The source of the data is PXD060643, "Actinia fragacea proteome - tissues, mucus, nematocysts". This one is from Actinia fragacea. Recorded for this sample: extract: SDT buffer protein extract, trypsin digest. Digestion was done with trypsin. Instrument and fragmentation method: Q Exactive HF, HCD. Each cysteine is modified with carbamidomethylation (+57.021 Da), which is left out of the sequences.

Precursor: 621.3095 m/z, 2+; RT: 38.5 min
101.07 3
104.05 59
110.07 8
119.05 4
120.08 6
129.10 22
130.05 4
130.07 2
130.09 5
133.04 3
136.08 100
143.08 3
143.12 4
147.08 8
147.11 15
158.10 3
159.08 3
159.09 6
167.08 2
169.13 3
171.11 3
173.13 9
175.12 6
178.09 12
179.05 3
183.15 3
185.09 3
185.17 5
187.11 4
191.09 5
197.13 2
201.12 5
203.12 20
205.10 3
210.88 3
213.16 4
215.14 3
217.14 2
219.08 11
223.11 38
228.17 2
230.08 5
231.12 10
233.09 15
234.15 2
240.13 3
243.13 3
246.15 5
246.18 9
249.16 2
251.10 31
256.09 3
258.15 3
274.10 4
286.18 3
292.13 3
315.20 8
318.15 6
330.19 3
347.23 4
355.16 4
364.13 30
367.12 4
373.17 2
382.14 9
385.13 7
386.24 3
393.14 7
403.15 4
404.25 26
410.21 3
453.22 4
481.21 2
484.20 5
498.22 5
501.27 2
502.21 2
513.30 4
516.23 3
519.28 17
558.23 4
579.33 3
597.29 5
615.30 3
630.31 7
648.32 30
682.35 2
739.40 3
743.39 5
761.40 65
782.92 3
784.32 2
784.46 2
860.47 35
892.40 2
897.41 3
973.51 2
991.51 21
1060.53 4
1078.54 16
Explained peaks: 104.05 (imm M); 129.10 (y1-H2O); 130.09 (y1-NH3); 136.08 (imm Y); 147.11 (y1); 159.08 (internal GT); 173.13 (internal TV-CO); 185.17 (internal VI-CO); 191.09 (internal SM-CO); 201.12 (internal TV); 203.12 (internal MV-CO); 213.16 (internal VI); 215.14 (internal IE-CO); 219.08 (internal SM); 223.11 (a2); 228.17 (y2-H2O); 231.12 (internal MV); 233.09 (b2-H2O); 240.13 (internal GTV-H2O); 243.13 (internal IE); 246.18 (y2); 251.10 (b2); 256.09 (internal DGT-H2O); 258.15 (internal GTV); 274.10 (internal DGT); 318.15 (internal SMV); 347.23 (y3); 364.13 (b3-H2O); 373.17 (internal DGTV); 382.14 (b3); 386.24 (y4-H2O); 403.15 (internal EDGT); 404.25 (y4); 453.22 (a4); 481.21 (b4); 501.27 (y5-H2O); 519.28 (y5); 630.31 (y6-H2O); 648.32 (y6); 743.39 (y7-H2O); 761.40 (y7); 860.47 (y8); 973.51 (y9-H2O); 991.51 (y9); 1060.53 (y10-H2O); 1078.54 (y10)
Match: YSMVIEDGTVK
Certainty: very high, 99%
Other candidates: none
Molecular formula: C54H88N12O19S; Calculated mass: 1240.6009 Da; Error: +2.8 ppm; Share of listed intensity explained: 76%; Cleavages seen: 10 of 10